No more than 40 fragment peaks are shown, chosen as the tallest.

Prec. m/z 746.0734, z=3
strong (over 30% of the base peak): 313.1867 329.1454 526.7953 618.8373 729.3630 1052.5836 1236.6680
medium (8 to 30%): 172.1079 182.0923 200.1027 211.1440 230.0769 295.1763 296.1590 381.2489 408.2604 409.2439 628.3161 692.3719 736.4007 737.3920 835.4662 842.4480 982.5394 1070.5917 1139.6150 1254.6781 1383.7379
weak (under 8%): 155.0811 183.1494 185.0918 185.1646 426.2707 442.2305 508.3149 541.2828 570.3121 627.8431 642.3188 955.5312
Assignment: unknown
Observed mass: 2235.198 Da

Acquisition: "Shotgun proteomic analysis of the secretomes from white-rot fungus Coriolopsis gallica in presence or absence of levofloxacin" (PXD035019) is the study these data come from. organism=Coriolopsis gallica. The protease here was trypsin. Instrument used: Q Exactive HF.